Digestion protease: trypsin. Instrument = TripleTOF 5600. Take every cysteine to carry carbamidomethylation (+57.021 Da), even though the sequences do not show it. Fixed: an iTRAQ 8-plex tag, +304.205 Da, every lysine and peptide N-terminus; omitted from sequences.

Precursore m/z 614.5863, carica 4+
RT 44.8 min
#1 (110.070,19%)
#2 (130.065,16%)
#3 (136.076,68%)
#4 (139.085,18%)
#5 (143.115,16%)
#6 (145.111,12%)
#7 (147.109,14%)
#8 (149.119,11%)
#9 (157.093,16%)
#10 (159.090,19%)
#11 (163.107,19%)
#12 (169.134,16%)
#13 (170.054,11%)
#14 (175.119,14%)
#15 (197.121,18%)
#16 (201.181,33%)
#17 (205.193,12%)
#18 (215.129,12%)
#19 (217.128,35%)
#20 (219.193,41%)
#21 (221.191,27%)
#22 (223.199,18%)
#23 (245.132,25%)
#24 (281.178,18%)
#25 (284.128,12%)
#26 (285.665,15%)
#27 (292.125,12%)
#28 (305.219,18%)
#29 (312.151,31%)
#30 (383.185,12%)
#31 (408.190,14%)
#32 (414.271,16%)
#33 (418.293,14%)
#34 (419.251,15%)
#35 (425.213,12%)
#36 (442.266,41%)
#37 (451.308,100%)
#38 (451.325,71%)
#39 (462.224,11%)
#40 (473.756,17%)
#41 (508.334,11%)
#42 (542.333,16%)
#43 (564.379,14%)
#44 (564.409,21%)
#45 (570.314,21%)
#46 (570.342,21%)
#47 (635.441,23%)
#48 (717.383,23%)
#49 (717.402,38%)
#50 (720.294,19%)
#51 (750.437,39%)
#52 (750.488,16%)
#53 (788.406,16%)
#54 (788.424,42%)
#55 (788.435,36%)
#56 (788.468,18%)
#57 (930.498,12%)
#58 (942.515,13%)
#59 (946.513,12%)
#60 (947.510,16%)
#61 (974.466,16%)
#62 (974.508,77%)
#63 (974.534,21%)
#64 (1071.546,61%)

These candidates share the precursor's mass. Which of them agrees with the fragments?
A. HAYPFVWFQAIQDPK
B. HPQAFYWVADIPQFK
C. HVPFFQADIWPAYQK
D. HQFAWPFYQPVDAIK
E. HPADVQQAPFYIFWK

Result: D, HQFAWPFYQPVDAIK.

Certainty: 99%
Identified fragments: [(974.508, "b5"), (451.325, "y1"), (136.076, "imm Y"), (442.266, "b1"), (717.402, "b3"), (788.435, "b4"), (635.441, "y3"), (564.409, "y2"), (110.070, "imm H"), (159.090, "imm W"), (414.271, "a1"), (542.333, "a2"), (285.665, "b2²⁺"), (408.190, "int PFY")]